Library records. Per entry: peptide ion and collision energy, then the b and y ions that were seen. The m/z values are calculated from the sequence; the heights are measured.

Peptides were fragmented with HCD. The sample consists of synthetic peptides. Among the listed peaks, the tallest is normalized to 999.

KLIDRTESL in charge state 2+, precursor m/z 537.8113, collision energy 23
132.102 | 53 y1
219.134 | 135 y2
242.186 | 216 b2
355.270 | 90 b3
428.748 | 288 b7²⁺
449.224 | 11 y4
470.297 | 148 b4
472.264 | 337 b8²⁺
473.764 | 16 y8²⁺
605.325 | 189 y5
626.398 | 23 b5
720.352 | 257 y6
727.446 | 27 b6
833.436 | 999 y7
856.489 | 85 b7
943.521 | 26 b8
946.520 | 843 y8

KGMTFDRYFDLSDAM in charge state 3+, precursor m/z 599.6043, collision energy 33
150.058 | 856 y1
186.124 | 48 b2
221.095 | 155 y2
317.164 | 34 b3
418.212 | 20 b4
573.774 | 69 b9²⁺
631.287 | 611 b10²⁺
687.829 | 201 b11²⁺
731.345 | 141 b12²⁺
788.859 | 999 b13²⁺
824.377 | 136 b14²⁺
1261.567 | 46 b10

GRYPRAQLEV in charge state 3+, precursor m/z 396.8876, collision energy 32
118.086 | 366 y1
214.130 | 54 b2
315.677 | 90 b5²⁺
351.196 | 121 b6²⁺
360.213 | 50 y3
377.193 | 50 b3
415.225 | 999 b7²⁺
471.767 | 244 b8²⁺
536.288 | 334 b9²⁺
701.384 | 75 b6
829.443 | 46 b7

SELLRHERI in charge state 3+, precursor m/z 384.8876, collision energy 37
132.102 | 23 y1
217.082 | 141 b2
277.656 | 47 y4²⁺
288.203 | 109 y2
355.706 | 338 y5²⁺
412.248 | 999 y6²⁺
417.246 | 97 y3
468.791 | 224 y7²⁺
533.312 | 60 y8²⁺
554.305 | 211 y4
710.406 | 6 y5

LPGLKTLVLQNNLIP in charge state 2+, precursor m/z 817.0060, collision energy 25
116.071 | 58 y1
229.155 | 97 y2
268.166 | 36 b3
381.250 | 28 b4
509.345 | 27 b5
589.369 | 61 b11²⁺
610.392 | 36 b6
646.390 | 841 b12²⁺
702.932 | 999 b13²⁺
723.476 | 49 b7
759.474 | 118 b14²⁺
822.545 | 174 b8
935.629 | 82 b9
1063.687 | 81 b10
1177.730 | 37 b11
1291.773 | 53 b12
1404.857 | 99 b13
1517.941 | 22 b14

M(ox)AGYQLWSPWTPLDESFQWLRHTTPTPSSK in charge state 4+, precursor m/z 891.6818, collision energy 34
147.113 | 109 y1
219.080 | 283 b2
234.145 | 105 y2
276.101 | 151 b3
321.177 | 67 y3
418.230 | 522 y4
439.165 | 88 b4
519.277 | 36 y5
567.223 | 196 b5
616.330 | 437 y6
680.307 | 304 b6
705.878 | 69 y12²⁺
717.378 | 148 y7
743.043 | 344 y19³⁺
776.725 | 62 y20³⁺
818.425 | 76 y8
843.442 | 51 y14²⁺
866.387 | 118 b7
871.103 | 71 y22³⁺
886.958 | 82 y15²⁺
951.479 | 203 y16²⁺
953.419 | 164 b8
955.484 | 85 y9
1008.992 | 238 y17²⁺
1065.534 | 176 y18²⁺
1111.585 | 85 y10
1114.061 | 999 y19²⁺
1164.585 | 315 y20²⁺
1224.670 | 50 y11
1257.624 | 124 y21²⁺
1306.151 | 140 y22²⁺
1349.667 | 54 y23²⁺
1410.749 | 97 y12

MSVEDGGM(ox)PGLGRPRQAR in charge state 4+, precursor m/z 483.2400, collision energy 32
175.119 | 173 y1
219.080 | 303 b2
314.188 | 38 y5²⁺
318.148 | 41 b3
369.888 | 158 y10³⁺
418.900 | 56 y11³⁺
437.907 | 32 y12³⁺
456.914 | 650 y13³⁺
495.256 | 606 y14³⁺
505.802 | 34 y9²⁺
538.271 | 999 y15³⁺
554.328 | 523 y10²⁺
571.293 | 617 y16³⁺
600.304 | 977 y17³⁺
656.357 | 69 y12²⁺
684.867 | 196 y13²⁺
742.381 | 293 y14²⁺
806.902 | 276 y15²⁺

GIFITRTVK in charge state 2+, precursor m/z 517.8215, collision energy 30
147.113 | 591 y1
171.113 | 776 b2
318.181 | 360 b3
347.229 | 28 y3
359.235 | 48 y6²⁺
432.769 | 952 y7²⁺
503.330 | 92 y4
604.378 | 727 y5
717.462 | 635 y6
789.462 | 51 b7
864.530 | 999 y7
888.530 | 177 b8

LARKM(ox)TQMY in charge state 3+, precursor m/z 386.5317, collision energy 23
182.081 | 912 y1
185.128 | 55 b2
313.122 | 70 y2
341.230 | 19 b3
423.237 | 393 b7²⁺
488.757 | 999 b8²⁺
522.752 | 238 y8²⁺

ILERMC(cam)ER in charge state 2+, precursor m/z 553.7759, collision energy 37
175.119 | 999 y1
227.175 | 312 b2
304.162 | 100 y2
356.218 | 25 b3
376.171 | 544 y5²⁺
440.692 | 112 y6²⁺
464.192 | 170 y3
497.234 | 185 y7²⁺
512.319 | 143 b4
595.233 | 486 y4
643.360 | 30 b5
751.334 | 28 y5
803.390 | 80 b6
880.376 | 36 y6
932.433 | 314 b7

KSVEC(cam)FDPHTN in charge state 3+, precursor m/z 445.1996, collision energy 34
133.061 | 263 y1
216.134 | 59 b2
234.108 | 62 y2
234.614 | 30 y4²⁺
302.642 | 28 b5²⁺
315.203 | 154 b3
371.167 | 337 y3
444.245 | 292 b4
468.220 | 999 y4
583.247 | 83 y5
604.276 | 471 b5
751.344 | 51 b6